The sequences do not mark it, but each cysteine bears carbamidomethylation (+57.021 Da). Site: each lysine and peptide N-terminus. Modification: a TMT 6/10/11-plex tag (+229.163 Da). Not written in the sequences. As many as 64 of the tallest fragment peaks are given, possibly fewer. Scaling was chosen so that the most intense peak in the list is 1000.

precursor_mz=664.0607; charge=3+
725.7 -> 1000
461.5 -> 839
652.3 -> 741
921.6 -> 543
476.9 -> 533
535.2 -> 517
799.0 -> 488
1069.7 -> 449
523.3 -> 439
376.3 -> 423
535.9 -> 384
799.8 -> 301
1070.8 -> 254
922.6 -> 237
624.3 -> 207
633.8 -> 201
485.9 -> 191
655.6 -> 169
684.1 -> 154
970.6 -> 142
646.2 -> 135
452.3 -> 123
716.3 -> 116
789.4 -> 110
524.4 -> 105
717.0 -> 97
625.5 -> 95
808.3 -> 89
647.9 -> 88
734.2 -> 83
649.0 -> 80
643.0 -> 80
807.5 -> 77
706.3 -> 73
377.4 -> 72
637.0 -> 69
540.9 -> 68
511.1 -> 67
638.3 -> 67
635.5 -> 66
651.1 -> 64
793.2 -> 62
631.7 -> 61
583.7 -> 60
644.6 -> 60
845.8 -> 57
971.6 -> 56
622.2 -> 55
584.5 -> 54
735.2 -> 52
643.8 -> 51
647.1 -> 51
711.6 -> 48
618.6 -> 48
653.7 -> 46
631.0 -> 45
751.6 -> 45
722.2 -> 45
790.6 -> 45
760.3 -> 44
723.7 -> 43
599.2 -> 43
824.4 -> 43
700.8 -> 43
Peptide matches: {"YTLVTYVPVTTFK": 0.99}
Formula: C91[13C]8H154N16[15N]2O24
Error: +0.5 ppm
Explained intensity: 65%
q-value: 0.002
Protein: Large ribosomal subunit protein eL31 (RPL31, P62899)
Location: 103-115
Protein's organism: Homo sapiens
Termini: one end was not made by the enzyme
Residues the ladder does not order: Y1-V4, T5-Y6, P8-T10
Fragment ions:
y1 376.3
y1 iso1 377.4
y6-H2O 2+ 452.3
y6 2+ 461.5
b6-H2O 2+ 476.9
b6 2+ 485.9
y2 523.3
y2 iso1 524.4
b7 2+ 535.2
y3 624.3
y3 iso1 625.5
b9 2+ or y9-H2O 2+ 633.8
y9 2+ 643.0
b10 2+ 684.1
b11-H2O 2+ or y4 725.7
b11 2+ 734.2
b12-H2O 2+ or y12 2+ 799.0
b12 2+ 808.3
y6 921.6
y6 iso1 922.6
b6 970.6
b6 iso1 971.6
b7 1069.7
b7 iso1 1070.8

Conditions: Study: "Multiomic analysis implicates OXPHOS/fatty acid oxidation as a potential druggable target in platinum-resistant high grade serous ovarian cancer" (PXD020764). Sample source (organism): Homo sapiens. Sample conditions: material: cells; health: high grade serous ovarian cancer; extract: acetyl-lysine peptide enrichment (acetylome); multiplexed conditions: cell line pairs (platinum-sensitive and resistant), carboplatin 8 h, 24 h or vehicle, plus bridge channel. Digestion of the proteins employed trypsin. Instrument = Orbitrap Fusion; fragmentation = CID. Expect fragment mass errors of up to 0.5 m/z.